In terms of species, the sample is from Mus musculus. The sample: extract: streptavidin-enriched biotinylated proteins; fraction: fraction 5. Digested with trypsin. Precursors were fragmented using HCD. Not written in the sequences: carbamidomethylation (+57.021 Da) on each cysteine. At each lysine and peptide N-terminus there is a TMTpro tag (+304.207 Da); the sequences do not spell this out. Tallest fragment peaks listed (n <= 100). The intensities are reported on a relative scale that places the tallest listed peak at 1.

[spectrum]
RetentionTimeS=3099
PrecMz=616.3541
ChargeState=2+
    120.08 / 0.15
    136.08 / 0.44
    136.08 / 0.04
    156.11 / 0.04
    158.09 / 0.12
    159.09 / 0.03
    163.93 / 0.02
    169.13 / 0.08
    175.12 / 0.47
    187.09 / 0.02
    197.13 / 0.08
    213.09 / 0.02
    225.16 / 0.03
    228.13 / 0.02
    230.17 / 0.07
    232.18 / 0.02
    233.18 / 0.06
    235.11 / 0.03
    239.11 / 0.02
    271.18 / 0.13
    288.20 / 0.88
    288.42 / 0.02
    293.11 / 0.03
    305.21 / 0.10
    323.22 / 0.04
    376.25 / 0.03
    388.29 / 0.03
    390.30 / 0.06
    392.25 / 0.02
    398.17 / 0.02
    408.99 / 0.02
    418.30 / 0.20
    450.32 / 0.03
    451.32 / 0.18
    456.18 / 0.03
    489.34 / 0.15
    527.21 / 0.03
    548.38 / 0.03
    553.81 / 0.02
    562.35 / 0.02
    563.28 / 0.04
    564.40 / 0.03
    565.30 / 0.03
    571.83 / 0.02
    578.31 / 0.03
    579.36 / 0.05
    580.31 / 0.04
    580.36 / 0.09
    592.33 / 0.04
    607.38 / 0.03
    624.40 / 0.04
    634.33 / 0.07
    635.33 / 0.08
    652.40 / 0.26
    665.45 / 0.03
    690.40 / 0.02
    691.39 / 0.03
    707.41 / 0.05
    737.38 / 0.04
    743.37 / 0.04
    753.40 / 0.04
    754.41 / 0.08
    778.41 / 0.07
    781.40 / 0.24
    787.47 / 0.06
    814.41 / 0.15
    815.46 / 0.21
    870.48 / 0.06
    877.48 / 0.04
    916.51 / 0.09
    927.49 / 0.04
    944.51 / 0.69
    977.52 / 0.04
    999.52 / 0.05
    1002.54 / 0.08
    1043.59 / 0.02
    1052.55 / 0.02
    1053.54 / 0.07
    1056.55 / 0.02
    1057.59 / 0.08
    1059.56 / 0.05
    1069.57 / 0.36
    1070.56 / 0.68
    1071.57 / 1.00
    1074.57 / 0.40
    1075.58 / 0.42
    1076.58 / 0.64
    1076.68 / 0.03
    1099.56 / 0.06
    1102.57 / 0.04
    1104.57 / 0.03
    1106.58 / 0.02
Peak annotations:
175.12  y1 +R
288.20  y2 +I
580.31  y4 +YE
743.37  y5 +Y
814.41  y6 +A
418.30  b1 +L
489.34  b2 +A
652.40  b3 +Y
815.46  b4 +Y
944.51  b5 +E
1057.59  b6 +I
158.09  y1-NH3
271.18  y2-NH3
563.28  y4-NH3
390.30  a1
624.40  a3
787.47  a4
916.51  a5
398.17  internal AYY
456.18  internal YYE
527.21  internal AYYE
136.08  immonium Y
305.21  whole tag
Leading candidate: LAYYEIR - 99%
Modified residues: only the fixed ones; Formula: C52[13C]7H91N11[15N]2O15; Calculated monoisotopic mass: 1230.6933 Da; Explained intensity: 40%; Bonds covered: 6 of 6; From protein: Intermembrane lipid transfer protein VPS13C (Vps13c, Q8BX70); Organism: Mus musculus; Neutral mass: 1230.694 Da; Order taken from the database: none